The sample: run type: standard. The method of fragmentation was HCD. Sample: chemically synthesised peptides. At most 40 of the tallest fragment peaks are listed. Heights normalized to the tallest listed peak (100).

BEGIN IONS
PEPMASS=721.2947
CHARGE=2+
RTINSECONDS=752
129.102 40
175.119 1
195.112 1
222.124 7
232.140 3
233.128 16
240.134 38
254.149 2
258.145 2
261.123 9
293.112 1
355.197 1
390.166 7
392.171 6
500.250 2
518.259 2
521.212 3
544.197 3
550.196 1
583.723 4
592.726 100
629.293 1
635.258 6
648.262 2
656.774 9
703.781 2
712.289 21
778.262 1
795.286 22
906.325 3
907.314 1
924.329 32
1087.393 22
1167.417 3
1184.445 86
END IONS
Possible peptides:
#1 EKPYEC(+57.02)NEC(+57.02)GR 99%
PTMs: carbamidomethylation on C6 and carbamidomethylation on C9 | Calculated monoisotopic mass: 1440.5762 Da | Matched intensity: 88% | Neutral mass: 1440.575 Da
Assigned peaks: 175.12 y1 | 232.14 y2 | 233.13 int(PY-CO) | 240.13 b2-H2O | 258.15 b2 | 261.12 int(PY) | 293.11 int(YE) | 355.20 b3 | 390.17 int(PYE) | 392.17 y3 | 500.25 b4-H2O | 518.26 b4 | 521.21 y4 | 544.20 y8²⁺ | 550.20 int(PYEC(+57.02)) | 583.72 y9-H2O²⁺ | 592.73 y9²⁺ | 629.29 b5-H2O | 635.26 y5 | 648.26 y10-NH3²⁺ | 656.77 y10²⁺ | 712.29 prec-H2O²⁺ | 778.26 y6-NH3 | 795.29 y6 | 906.33 y7-H2O | 924.33 y7 | 1087.39 y8 | 1167.42 y9-NH3 | 1184.45 y9